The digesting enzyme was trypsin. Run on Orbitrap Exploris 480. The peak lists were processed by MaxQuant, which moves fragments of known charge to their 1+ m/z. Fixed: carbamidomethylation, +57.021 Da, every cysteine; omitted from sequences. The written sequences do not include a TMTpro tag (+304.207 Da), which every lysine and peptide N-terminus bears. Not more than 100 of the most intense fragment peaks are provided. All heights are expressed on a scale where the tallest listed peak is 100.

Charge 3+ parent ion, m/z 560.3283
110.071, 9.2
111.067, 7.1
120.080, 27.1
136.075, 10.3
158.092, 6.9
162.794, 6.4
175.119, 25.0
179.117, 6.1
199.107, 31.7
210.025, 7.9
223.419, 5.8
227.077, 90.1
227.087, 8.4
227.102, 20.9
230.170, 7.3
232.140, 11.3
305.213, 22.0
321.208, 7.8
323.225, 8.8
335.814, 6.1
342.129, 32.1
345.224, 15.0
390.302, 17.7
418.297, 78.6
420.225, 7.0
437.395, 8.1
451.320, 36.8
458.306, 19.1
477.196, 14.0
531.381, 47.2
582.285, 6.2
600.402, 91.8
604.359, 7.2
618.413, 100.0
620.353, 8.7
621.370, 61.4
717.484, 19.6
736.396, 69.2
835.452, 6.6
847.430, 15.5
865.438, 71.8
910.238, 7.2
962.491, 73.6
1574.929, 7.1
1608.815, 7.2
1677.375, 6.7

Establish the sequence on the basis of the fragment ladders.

The precursor ion (m/z 560.3283, charge 3+) has a neutral mass of 1677.963 Da.

y series | from C-terminus | start H2O + H+ (19.018):
y1 175.119: +156.101 = R
y2 232.140: +57.021 = G
y3 345.224: +113.084 = L/I
y4 458.306: +113.082 = L/I
y5 621.370: +163.064 = Y
y6 736.396: +115.026 = D
y7 865.438: +129.042 = E
y8 962.491: +97.053 = P
Mass difference, last y ion to MH+: 716.48 = a gap (residues unknown)

b series | from N-terminus | start H+ (1.007):
b1 418.297: +417.290 = L/I with the terminal +304.21
b2 531.381: +113.084 = L/I
b3 618.413: +87.032 = S
b4 717.484: +99.071 = V

Matched to LISVPEDYLLGR, 1677.963 Da calc. The steps do not tell L from I, so the letters chosen there are not shown by the ladders.

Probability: 99%
Annotated peaks:
  175.119 y1 +R
  232.140 y2 +G
  345.224 y3 +L
  458.306 y4 +L
  621.370 y5 +Y
  736.396 y6 +D
  865.438 y7 +E
  962.491 y8 +P
  418.297 b1 +L
  531.381 b2 +I
  618.413 b3 +S
  717.484 b4 +V
  158.092 y1-NH3
  847.430 y7-H2O
  600.402 b3-H2O
  390.302 a1
  199.107 int(PE-CO)
  227.102 int(PE)
  342.129 int(PED)
  136.075 immonium Y
  305.213 tag ion